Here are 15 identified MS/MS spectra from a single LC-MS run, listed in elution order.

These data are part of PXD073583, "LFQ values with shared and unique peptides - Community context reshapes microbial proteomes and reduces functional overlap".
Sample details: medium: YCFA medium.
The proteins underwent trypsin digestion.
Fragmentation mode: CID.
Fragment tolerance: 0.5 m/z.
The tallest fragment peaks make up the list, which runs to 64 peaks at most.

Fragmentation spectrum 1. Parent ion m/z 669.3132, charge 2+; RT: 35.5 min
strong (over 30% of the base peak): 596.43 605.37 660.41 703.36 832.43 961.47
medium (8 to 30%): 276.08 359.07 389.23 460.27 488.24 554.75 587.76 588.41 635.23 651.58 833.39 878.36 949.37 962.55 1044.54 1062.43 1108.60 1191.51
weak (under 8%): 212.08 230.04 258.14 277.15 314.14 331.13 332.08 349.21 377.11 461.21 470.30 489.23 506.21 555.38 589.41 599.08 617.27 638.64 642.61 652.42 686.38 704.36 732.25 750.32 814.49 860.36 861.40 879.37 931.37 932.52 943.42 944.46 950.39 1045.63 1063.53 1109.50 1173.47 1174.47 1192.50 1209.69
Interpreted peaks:
| m/z | ion |
|---|---|
| 212.08 | b3-H2O |
| 230.04 | b3 |
| 258.14 | y2-H2O |
| 276.08 | y2 |
| 349.21 | a4 |
| 359.07 | b4-H2O |
| 377.11 | b4 |
| 389.23 | y3 |
| 460.27 | y4 |
| 461.21 | y4 M+1 |
| 488.24 | b5-H2O |
| 506.21 | b5 |
| 554.75 | y9^2 |
| 588.41 | y5 |
| 589.41 | y5 M+1 |
| 596.43 | y10-H2O^2 |
| 605.37 | y10^2 |
| 617.27 | b6-H2O |
| 635.23 | b6 |
| 660.41 | p-H2O^2 |
| 686.38 | y6-NH3 |
| 703.36 | y6 |
| 704.36 | y6 M+1 |
| 732.25 | b7-H2O |
| 750.32 | b7 |
| 814.49 | y7-H2O |
| 832.43 | y7 |
| 833.39 | y7 M+1 |
| 860.36 | b8-H2O |
| 878.36 | b8 |
| 879.37 | b8 M+1 |
| 931.37 | b9-H2O |
| 932.52 | b9-H2O M+1 |
| 943.42 | y8-H2O |
| 949.37 | b9 |
| 950.39 | b9 M+1 |
| 961.47 | y8 |
| 962.55 | y8 M+1 |
| 1044.54 | b10-H2O |
| 1045.63 | b10-H2O M+1 |
| 1062.43 | b10 |
| 1063.53 | b10 M+1 |
| 1108.60 | y9 |
| 1109.50 | y9 M+1 |
| 1173.47 | b11-H2O |
| 1191.51 | b11 |
| 1209.69 | y10 |
Matches:
* GATFEEDQALEK (confidence 0.99)
Chemical formula: C57H88N14O23
Precursor error: -2.1 ppm
Order not fixed by the main ion series: G1-A2

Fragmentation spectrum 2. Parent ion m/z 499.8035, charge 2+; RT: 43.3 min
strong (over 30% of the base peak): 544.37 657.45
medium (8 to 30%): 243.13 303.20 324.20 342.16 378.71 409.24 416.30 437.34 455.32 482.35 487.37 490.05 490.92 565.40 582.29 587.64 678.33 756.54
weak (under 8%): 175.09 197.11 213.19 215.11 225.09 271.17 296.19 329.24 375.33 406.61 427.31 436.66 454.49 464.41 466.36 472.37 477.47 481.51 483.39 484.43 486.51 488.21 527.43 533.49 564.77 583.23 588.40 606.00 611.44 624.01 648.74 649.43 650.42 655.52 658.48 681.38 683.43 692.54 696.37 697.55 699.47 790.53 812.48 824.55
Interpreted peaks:
| m/z | ion |
|---|---|
| 175.09 | y1 |
| 215.11 | a2 |
| 243.13 | b2 |
| 303.20 | y2 |
| 324.20 | b3-H2O |
| 329.24 | y6^2 |
| 342.16 | b3 |
| 378.71 | y7^2 |
| 416.30 | y3 |
| 427.31 | a4 |
| 437.34 | b4-H2O |
| 455.32 | b4 |
| 487.37 | y4 |
| 488.21 | y4 M+1 |
| 544.37 | y5 |
| 565.40 | b6-H2O |
| 657.45 | y6 |
| 658.48 | y6 M+1 |
| 696.37 | b7 |
| 756.54 | y7 |
| 824.55 | b8 |
Matches:
* EIVIGAIQR (confidence 0.99)
Chemical formula: C44H79N13O13
Precursor error: +0.4 ppm
Order not fixed by the main ion series: E1-I2

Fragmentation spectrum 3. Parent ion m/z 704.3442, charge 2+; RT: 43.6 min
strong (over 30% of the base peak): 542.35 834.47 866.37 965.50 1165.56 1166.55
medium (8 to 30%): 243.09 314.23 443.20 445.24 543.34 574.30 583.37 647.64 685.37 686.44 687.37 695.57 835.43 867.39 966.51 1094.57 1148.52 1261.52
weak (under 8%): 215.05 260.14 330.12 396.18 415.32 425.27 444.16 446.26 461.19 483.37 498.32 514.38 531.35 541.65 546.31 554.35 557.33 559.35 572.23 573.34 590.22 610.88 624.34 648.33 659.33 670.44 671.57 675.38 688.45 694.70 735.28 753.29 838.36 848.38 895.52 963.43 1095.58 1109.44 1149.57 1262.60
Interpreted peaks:
| m/z | ion |
|---|---|
| 243.09 | b2 |
| 260.14 | y2 |
| 314.23 | b3 |
| 415.32 | a4 |
| 425.27 | b4-H2O |
| 443.20 | b4 |
| 444.16 | b4 M+1 |
| 445.24 | y4 |
| 446.26 | y4 M+1 |
| 483.37 | y8^2 |
| 542.35 | y5 |
| 543.34 | y5 M+1 |
| 546.31 | a5 |
| 574.30 | b5 |
| 583.37 | y10^2 |
| 675.38 | a6 |
| 685.37 | b6-H2O |
| 695.57 | p-H2O^2 |
| 834.47 | y7 |
| 835.43 | y7 M+1 |
| 838.36 | a7 |
| 848.38 | b7-H2O |
| 866.37 | b7 |
| 867.39 | b7 M+1 |
| 963.43 | b8 |
| 965.50 | y8 |
| 966.51 | y8 M+1 |
| 1094.57 | y9 |
| 1095.58 | y9 M+1 |
| 1148.52 | b10 |
| 1149.57 | b10 M+1 |
| 1165.56 | y10 |
| 1166.55 | y10 M+1 |
| 1261.52 | b11 |
| 1262.60 | b11 M+1 |
Matches:
* IEAEMEYPGQIK (confidence 0.99)
Chemical formula: C62H98N14O21S
Precursor error: -0.9 ppm
Order not fixed by the main ion series: I1-E2, E6-Y7, G9-Q10

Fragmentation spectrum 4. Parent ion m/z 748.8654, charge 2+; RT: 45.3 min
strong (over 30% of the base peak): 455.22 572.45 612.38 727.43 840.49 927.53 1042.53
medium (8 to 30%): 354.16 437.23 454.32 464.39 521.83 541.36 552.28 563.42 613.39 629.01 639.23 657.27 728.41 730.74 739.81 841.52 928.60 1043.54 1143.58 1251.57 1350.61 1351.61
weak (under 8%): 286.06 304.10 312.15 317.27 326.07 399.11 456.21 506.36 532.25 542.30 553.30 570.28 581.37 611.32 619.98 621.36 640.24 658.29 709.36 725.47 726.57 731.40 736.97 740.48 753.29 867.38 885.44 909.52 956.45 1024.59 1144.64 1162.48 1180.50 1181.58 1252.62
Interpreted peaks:
| m/z | ion |
|---|---|
| 317.27 | y3 |
| 354.16 | b3 |
| 437.23 | b4-H2O |
| 454.32 | y4 |
| 455.22 | b4 |
| 456.21 | b4 M+1 |
| 464.39 | y9^2 |
| 521.83 | y10^2 |
| 541.36 | y5 |
| 552.28 | b5-H2O |
| 563.42 | y11-H2O^2 |
| 570.28 | b5 |
| 572.45 | y11^2 |
| 612.38 | y6 |
| 613.39 | y6 M+1 |
| 629.01 | y12^2 |
| 639.23 | b6-H2O |
| 657.27 | b6 |
| 658.29 | b6 M+1 |
| 709.36 | y7-H2O |
| 727.43 | y7 |
| 728.41 | y7 M+1 |
| 739.81 | p-H2O^2 |
| 753.29 | b7-NH3 |
| 840.49 | y8 |
| 841.52 | y8 M+1 |
| 867.38 | b8-H2O |
| 885.44 | b8 |
| 909.52 | y9-H2O |
| 927.53 | y9 |
| 928.60 | y9 M+1 |
| 956.45 | b9 |
| 1024.59 | y10-H2O |
| 1042.53 | y10 |
| 1143.58 | y11 |
| 1144.64 | y11 M+1 |
| 1162.48 | b11-H2O |
| 1180.50 | b11 |
| 1181.58 | b11 M+1 |
| 1251.57 | b12 |
| 1252.62 | b12 M+1 |
| 1350.61 | b13 |
| 1351.61 | b13 M+1 |
Matches:
* (-17.03)-QEITDSIDASHAVK (confidence 0.99)
Chemical formula: C63H101N17O25
Precursor error: +0.5 ppm
Order not fixed by the main ion series: Q1-E2

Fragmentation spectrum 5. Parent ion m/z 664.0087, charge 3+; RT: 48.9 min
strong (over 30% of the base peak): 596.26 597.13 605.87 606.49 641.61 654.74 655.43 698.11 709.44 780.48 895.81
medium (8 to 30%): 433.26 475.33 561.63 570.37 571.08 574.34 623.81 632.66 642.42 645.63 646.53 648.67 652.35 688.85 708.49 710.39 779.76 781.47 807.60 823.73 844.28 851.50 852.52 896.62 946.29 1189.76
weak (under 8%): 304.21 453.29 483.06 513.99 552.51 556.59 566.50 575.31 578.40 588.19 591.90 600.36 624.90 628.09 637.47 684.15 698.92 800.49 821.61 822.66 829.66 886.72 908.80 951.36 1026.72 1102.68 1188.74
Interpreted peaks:
| m/z | ion |
|---|---|
| 304.21 | y2 |
| 433.26 | y3 |
| 483.06 | y8^2 |
| 513.99 | b10^2 |
| 570.37 | b11^2 |
| 574.34 | b6 |
| 575.31 | b6 M+1 |
| 596.26 | y4 |
| 605.87 | b12^2 |
| 641.61 | b13^2 |
| 688.85 | b14-H2O^2 |
| 698.11 | b14^2 |
| 709.44 | y5 |
| 710.39 | y5 M+1 |
| 779.76 | b15^2 |
| 780.48 | y6 |
| 781.47 | y6 M+1 |
| 800.49 | b8 |
| 823.73 | y14^2 |
| 844.28 | b16^2 |
| 851.50 | y7 |
| 852.52 | y7 M+1 |
| 895.81 | y16^2 |
| 908.80 | b17^2 |
| 946.29 | y17^2 |
Matches:
* VTGSTKPEPELAALYEER (confidence 0.99)
Chemical formula: C87H140N22O31
Precursor error: -0.6 ppm
Order not fixed by the main ion series: G3-S4, T5-K6, P7-E8, P9-E10

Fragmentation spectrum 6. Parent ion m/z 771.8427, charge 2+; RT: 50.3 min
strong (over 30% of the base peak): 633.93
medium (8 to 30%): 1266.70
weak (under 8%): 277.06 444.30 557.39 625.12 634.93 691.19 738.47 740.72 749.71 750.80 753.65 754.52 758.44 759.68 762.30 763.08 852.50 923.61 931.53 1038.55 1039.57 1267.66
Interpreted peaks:
| m/z | ion |
|---|---|
| 625.12 | y11-H2O^2 |
| 633.93 | y11^2 |
| 738.47 | y6 |
| 852.50 | y7 |
| 923.61 | y8 |
| 1038.55 | y9 |
| 1039.57 | y9 M+1 |
| 1266.70 | y11 |
| 1267.66 | y11 M+1 |
Matches:
* FEPMDANGEELYK (confidence 0.90)
Chemical formula: C68H99N15O24S
Precursor error: +0.0 ppm
Order not fixed by the main ion series: F1-E2, P3-M4, G8-K13

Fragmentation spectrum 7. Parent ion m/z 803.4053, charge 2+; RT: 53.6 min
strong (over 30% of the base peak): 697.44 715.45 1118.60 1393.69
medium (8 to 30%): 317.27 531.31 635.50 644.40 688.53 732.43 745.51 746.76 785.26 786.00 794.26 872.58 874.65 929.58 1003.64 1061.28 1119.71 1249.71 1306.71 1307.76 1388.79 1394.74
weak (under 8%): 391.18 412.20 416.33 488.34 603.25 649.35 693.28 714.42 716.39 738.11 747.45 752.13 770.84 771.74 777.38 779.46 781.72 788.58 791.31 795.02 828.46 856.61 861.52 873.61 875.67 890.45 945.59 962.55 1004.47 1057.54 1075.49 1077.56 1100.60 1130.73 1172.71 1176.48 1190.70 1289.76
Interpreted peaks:
| m/z | ion |
|---|---|
| 317.27 | y3 |
| 416.33 | y4 |
| 488.34 | b5 |
| 531.31 | y5 |
| 603.25 | b6 |
| 644.40 | y6 |
| 688.53 | y13-H2O^2 |
| 697.44 | y13^2 |
| 714.42 | b7-H2O |
| 732.43 | b7 |
| 745.51 | y7 |
| 794.26 | p-H2O^2 |
| 856.61 | y8-H2O |
| 861.52 | b8 |
| 874.65 | y8 |
| 875.67 | y8 M+1 |
| 962.55 | b9 |
| 1003.64 | y9 |
| 1004.47 | y9 M+1 |
| 1057.54 | b10-H2O |
| 1075.49 | b10 |
| 1100.60 | y10-H2O |
| 1118.60 | y10 |
| 1119.71 | y10 M+1 |
| 1172.71 | b11-H2O |
| 1190.70 | b11 |
| 1249.71 | y11 |
| 1306.71 | y12 |
| 1307.76 | y12 M+1 |
| 1388.79 | b13 |
| 1393.69 | y13 |
| 1394.74 | y13 M+1 |
Matches:
* IVSGMDEETLDVVAK (confidence 0.99)
Chemical formula: C68H116N16O26S
Precursor error: -0.4 ppm
Order not fixed by the main ion series: I1-V2, A14-K15

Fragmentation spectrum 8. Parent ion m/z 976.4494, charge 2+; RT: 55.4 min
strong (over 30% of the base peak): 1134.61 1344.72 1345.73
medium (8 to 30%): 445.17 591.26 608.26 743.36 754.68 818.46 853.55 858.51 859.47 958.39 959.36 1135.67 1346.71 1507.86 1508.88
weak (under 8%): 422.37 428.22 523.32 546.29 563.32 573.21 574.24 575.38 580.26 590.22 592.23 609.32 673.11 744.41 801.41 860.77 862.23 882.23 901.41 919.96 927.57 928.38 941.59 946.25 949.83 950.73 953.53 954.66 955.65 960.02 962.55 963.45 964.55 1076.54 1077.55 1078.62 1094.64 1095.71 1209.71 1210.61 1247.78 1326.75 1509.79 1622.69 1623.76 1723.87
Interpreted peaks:
| m/z | ion |
|---|---|
| 422.37 | y4 |
| 428.22 | b4-NH3 |
| 445.17 | b4 |
| 523.32 | y5 |
| 580.26 | a5 |
| 590.22 | b5-H2O |
| 591.26 | b5-NH3 |
| 592.23 | b5-NH3 M+1 |
| 608.26 | b5 |
| 609.32 | b5 M+1 |
| 673.11 | y12^2 |
| 743.36 | y7 |
| 744.41 | y7 M+1 |
| 754.68 | y13^2 |
| 801.41 | b7-NH3 |
| 818.46 | b7 |
| 853.55 | y15-H2O^2 |
| 858.51 | y8 |
| 859.47 | y8 M+1 |
| 964.55 | b8-NH3 |
| 1076.54 | b9-H2O |
| 1077.55 | b9-NH3 |
| 1078.62 | b9-NH3 M+1 |
| 1094.64 | b9 |
| 1095.71 | b9 M+1 |
| 1134.61 | y10 |
| 1135.67 | y10 M+1 |
| 1209.71 | b10 |
| 1210.61 | b10 M+1 |
| 1247.78 | y11 |
| 1326.75 | y12-H2O |
| 1344.72 | y12 |
| 1345.73 | y12 M+1 |
| 1507.86 | y13 |
| 1508.88 | y13 M+1 |
| 1622.69 | y14 |
| 1623.76 | y14 M+1 |
| 1723.87 | y15 |
Matches:
* NNTDYPIYIDGYTTSSK (confidence 0.99)
Chemical formula: C86H126N20O32
Precursor error: -0.2 ppm
Order not fixed by the main ion series: Y8-I9, G11-Y12, T14-K17

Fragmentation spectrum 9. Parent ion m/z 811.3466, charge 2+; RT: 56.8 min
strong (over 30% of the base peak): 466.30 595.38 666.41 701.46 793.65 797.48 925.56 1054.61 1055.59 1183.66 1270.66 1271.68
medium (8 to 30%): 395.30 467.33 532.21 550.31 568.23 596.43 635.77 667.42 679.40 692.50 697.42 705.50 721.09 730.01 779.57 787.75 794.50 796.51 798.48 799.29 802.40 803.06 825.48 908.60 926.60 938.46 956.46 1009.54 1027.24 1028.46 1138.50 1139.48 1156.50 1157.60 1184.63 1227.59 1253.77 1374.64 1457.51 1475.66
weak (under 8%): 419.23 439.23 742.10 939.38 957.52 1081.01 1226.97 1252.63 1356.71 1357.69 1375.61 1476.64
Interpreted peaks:
| m/z | ion |
|---|---|
| 395.30 | y3 |
| 439.23 | b4 |
| 466.30 | y4 |
| 467.33 | y4 M+1 |
| 550.31 | b5-H2O |
| 568.23 | b5 |
| 595.38 | y5 |
| 596.43 | y5 M+1 |
| 666.41 | y6 |
| 667.42 | y6 M+1 |
| 679.40 | b6-H2O |
| 692.50 | y12-H2O^2 |
| 697.42 | b6 |
| 701.46 | y12^2 |
| 721.09 | y13-H2O^2 |
| 730.01 | y13^2 |
| 797.48 | y7 |
| 798.48 | y7 M+1 |
| 802.40 | p-H2O^2 |
| 825.48 | b7 |
| 925.56 | y8 |
| 926.60 | y8 M+1 |
| 938.46 | b8-H2O |
| 956.46 | b8 |
| 957.52 | b8 M+1 |
| 1009.54 | b9-H2O |
| 1054.61 | y9 |
| 1055.59 | y9 M+1 |
| 1138.50 | b10-H2O |
| 1156.50 | b10 |
| 1157.60 | b10 M+1 |
| 1183.66 | y10 |
| 1184.63 | y10 M+1 |
| 1227.59 | b11 |
| 1252.63 | y11-H2O |
| 1270.66 | y11 |
| 1271.68 | y11 M+1 |
| 1356.71 | b12-H2O |
| 1374.64 | b12 |
| 1375.61 | b12 M+1 |
| 1475.66 | b13 |
| 1476.64 | b13 M+1 |
Matches:
* YGMSEEQMAEAFTK (confidence 0.99)
Chemical formula: C69H104N16O25S2
Precursor error: -0.8 ppm
Order not fixed by the main ion series: none

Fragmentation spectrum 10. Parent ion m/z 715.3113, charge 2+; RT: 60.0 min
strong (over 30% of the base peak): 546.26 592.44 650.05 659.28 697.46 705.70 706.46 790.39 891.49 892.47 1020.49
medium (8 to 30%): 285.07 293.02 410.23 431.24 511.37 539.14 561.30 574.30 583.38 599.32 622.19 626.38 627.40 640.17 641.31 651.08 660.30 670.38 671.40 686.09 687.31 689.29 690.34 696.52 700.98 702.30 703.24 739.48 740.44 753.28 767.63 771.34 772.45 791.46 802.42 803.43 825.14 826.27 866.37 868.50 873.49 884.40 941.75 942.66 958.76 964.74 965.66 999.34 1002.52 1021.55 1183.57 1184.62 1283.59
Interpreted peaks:
| m/z | ion |
|---|---|
| 410.23 | b3 |
| 431.24 | y3 |
| 539.14 | b4 |
| 546.26 | y4 |
| 592.44 | y9^2 |
| 622.19 | b5-H2O |
| 640.17 | b5 |
| 650.05 | y10^2 |
| 659.28 | y5 |
| 660.30 | y5 M+1 |
| 706.46 | p-H2O^2 |
| 753.28 | b6-H2O |
| 771.34 | b6 |
| 790.39 | y6 |
| 791.46 | y6 M+1 |
| 866.37 | b7-H2O |
| 884.40 | b7 |
| 891.49 | y7 |
| 892.47 | y7 M+1 |
| 999.34 | b8 |
| 1002.52 | y8-H2O |
| 1020.49 | y8 |
| 1021.55 | y8 M+1 |
| 1183.57 | y9 |
| 1184.62 | y9 M+1 |
| 1283.59 | b10 |
Matches:
* MDYETMLDFHK (confidence 0.99)
Chemical formula: C63H92N14O20S2
Precursor error: +1.9 ppm
Order not fixed by the main ion series: F9-H10

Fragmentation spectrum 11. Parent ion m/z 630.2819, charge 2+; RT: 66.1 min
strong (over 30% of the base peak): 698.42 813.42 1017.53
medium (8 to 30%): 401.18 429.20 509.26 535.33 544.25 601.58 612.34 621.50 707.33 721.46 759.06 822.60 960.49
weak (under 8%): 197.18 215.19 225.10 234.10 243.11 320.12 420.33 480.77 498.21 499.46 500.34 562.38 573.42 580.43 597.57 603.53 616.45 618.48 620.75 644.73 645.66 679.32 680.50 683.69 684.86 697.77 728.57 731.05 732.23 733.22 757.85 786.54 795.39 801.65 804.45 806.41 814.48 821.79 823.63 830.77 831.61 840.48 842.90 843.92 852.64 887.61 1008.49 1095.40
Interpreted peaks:
| m/z | ion |
|---|---|
| 215.19 | a2 |
| 225.10 | b2-H2O |
| 234.10 | y2 |
| 243.11 | b2 |
| 420.33 | y3 |
| 429.20 | b4-H2O |
| 480.77 | y7^2 |
| 509.26 | y8^2 |
| 535.33 | y4 |
| 544.25 | b5-H2O |
| 562.38 | b5 |
| 621.50 | p-H2O^2 |
| 698.42 | y5 |
| 707.33 | b6-H2O |
| 795.39 | y6-H2O |
| 813.42 | y6 |
| 814.48 | y6 M+1 |
| 960.49 | y7 |
| 1008.49 | b8-H2O |
| 1017.53 | y8 |
Matches:
* ELGFDYDWSK (confidence 0.99)
Chemical formula: C59H78N12O19
Precursor error: -1.1 ppm
Order not fixed by the main ion series: E1-L2, S9-K10

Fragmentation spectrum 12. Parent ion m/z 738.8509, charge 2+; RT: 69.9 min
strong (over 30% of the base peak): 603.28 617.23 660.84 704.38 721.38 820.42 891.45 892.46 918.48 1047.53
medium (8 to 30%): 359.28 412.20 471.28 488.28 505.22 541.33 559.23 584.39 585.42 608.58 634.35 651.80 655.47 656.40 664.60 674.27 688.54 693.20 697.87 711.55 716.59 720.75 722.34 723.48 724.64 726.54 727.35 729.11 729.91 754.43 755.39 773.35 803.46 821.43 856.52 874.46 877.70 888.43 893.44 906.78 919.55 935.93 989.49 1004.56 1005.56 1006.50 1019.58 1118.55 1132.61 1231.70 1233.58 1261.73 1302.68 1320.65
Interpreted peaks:
| m/z | ion |
|---|---|
| 359.28 | y3 |
| 412.20 | b4-H2O |
| 471.28 | y4-NH3 |
| 488.28 | y4 |
| 541.33 | b5-H2O |
| 559.23 | b5 |
| 603.28 | y5 |
| 617.23 | y10^2 |
| 660.84 | y11^2 |
| 674.27 | b6 |
| 704.38 | y6 |
| 755.39 | b7-H2O |
| 773.35 | b7 |
| 803.46 | y7 |
| 874.46 | b8 |
| 918.48 | y8 |
| 919.55 | y8 M+1 |
| 989.49 | b9 |
| 1047.53 | y9 |
| 1118.55 | b10 |
| 1231.70 | b11 |
| 1233.58 | y10 |
| 1302.68 | b12 |
| 1320.65 | y11 |
Matches:
* GVSWEDVTDELAR (confidence 0.99)
Chemical formula: C63H97N17O24
Precursor error: -1.3 ppm
Order not fixed by the main ion series: G1-V2

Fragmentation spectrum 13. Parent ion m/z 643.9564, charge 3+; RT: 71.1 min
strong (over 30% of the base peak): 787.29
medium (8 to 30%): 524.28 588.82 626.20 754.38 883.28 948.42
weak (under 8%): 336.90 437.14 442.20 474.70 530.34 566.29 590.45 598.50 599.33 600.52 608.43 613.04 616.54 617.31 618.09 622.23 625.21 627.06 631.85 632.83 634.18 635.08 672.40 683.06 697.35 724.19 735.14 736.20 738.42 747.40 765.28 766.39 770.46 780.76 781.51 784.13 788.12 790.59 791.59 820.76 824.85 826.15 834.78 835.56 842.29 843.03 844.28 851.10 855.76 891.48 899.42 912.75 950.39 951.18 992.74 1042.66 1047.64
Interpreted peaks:
| m/z | ion |
|---|---|
| 524.28 | b9^2 |
| 566.29 | y4 |
| 588.82 | b10^2 |
| 697.35 | y5 |
| 754.38 | y6 |
| 883.28 | y7 |
| 948.42 | b8 |
| 1047.64 | b9 |
Matches:
* TM(+15.99)QTELDLVEGMEFDR (confidence 0.90)
Chemical formula: C80H128N20O31S2
Precursor error: -1.1 ppm
Order not fixed by the main ion series: T1-L8, E13-R16

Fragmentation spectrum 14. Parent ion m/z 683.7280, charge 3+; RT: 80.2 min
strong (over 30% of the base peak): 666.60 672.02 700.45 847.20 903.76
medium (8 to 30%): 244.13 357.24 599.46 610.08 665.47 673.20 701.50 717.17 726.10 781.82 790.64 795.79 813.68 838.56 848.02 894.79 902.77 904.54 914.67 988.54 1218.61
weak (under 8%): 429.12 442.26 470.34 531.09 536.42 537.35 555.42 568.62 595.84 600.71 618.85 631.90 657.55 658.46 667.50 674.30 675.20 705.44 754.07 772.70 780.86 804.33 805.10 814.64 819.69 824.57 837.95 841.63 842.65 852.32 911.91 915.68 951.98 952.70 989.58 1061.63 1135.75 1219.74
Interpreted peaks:
| m/z | ion |
|---|---|
| 244.13 | y2 |
| 357.24 | y3 |
| 442.26 | b4 |
| 470.34 | y4 |
| 537.35 | b5-H2O |
| 555.42 | b5 |
| 599.46 | y5 |
| 610.08 | b11-H2O^2 |
| 618.85 | b11^2 |
| 665.47 | b6-H2O |
| 666.60 | b12-H2O^2 |
| 700.45 | y6 |
| 701.50 | y6 M+1 |
| 717.17 | b13-H2O^2 |
| 726.10 | b13^2 |
| 790.64 | b14^2 |
| 813.68 | y7 |
| 814.64 | y7 M+1 |
| 824.57 | b8-NH3 |
| 841.63 | b8 |
| 847.20 | b15^2 |
| 894.79 | b16-H2O^2 |
| 902.77 | y16-H2O^2 |
| 903.76 | b16^2 |
| 914.67 | y8 |
| 915.68 | y8 M+1 |
| 988.54 | b9 |
| 989.58 | b9 M+1 |
| 1061.63 | y9 |
| 1135.75 | b10 |
| 1218.61 | b11-H2O |
| 1219.74 | b11-H2O M+1 |
Matches:
* INTILQSAFFTITEIIPK (confidence 0.99)
Chemical formula: C97H157N21O27
Precursor error: +3.1 ppm
Order not fixed by the main ion series: I1-I4, Q6-A8, P17-K18

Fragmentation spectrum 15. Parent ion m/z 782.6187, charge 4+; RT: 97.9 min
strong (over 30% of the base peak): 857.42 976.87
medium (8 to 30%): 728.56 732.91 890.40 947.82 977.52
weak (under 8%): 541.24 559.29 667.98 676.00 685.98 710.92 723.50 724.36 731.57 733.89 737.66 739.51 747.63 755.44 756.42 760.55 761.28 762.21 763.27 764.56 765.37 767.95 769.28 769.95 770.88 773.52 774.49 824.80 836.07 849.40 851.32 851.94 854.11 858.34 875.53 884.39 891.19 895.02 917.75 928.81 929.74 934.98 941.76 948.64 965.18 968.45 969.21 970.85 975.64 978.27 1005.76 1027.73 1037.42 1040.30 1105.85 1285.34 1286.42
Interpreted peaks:
| m/z | ion |
|---|---|
| 541.24 | b6-H2O |
| 559.29 | b6 |
| 755.44 | b8 |
| 854.11 | y16^2 |
| 857.42 | y24^3 |
| 875.53 | y8 |
| 890.40 | y25^3 or a9 |
| 947.82 | y27^3 |
| 976.87 | b19^2 or y28^3 |
Matches:
* AESGDVPVYHHTGAVEQSSSVDGDETLGRK (confidence 0.99)
Chemical formula: C130H203N39O51
Precursor error: -1.1 ppm
Order not fixed by the main ion series: A1-S3, G4-V6, P7-V8, Y9-A14, V15-D22, G23-K30